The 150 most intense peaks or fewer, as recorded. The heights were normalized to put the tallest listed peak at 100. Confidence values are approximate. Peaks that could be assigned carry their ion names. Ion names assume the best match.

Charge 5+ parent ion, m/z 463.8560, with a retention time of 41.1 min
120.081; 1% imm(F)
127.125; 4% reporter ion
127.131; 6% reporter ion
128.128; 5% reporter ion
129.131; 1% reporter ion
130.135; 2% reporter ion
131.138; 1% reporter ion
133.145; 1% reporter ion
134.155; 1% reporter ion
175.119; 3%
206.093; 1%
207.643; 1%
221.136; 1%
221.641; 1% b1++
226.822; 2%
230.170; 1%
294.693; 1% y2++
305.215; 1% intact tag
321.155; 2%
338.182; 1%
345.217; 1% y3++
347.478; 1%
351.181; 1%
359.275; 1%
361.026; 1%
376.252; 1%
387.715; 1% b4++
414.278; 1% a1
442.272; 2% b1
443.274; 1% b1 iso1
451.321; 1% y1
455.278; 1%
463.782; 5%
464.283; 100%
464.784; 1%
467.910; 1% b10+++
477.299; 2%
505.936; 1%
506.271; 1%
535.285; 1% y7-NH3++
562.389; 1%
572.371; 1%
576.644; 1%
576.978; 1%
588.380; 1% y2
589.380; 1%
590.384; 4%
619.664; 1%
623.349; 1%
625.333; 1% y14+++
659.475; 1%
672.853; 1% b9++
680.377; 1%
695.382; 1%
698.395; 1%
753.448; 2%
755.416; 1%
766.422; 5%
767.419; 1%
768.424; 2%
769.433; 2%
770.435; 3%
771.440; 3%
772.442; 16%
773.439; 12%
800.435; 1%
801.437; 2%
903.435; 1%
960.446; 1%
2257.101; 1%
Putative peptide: (tmtpro)-HFGQAIRDDGPQTHK(tmtpro)
Match probability: 90%
Formula: C89[13C]14H161N27[15N]4O29
Error: +0.4 ppm
Explained intensity: 14%
Backbone bonds with an ion: 7 of 14
Source protein: Phospho-N-acetylmuramoyl-pentapeptide-transferase (mraY, Q6MIF7)
Protein positions: 52-66
Organism: Bdellovibrio bacteriovorus
Stretches of unproven order: F2-Q4, A5-D9, P11-Q12

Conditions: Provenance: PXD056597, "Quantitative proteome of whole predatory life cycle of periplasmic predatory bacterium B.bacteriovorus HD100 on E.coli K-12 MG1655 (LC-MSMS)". Species: Bdellovibrio bacteriovorus HD100. Proteolysis: trypsin. Instrument for these spectra: Orbitrap Fusion Lumos.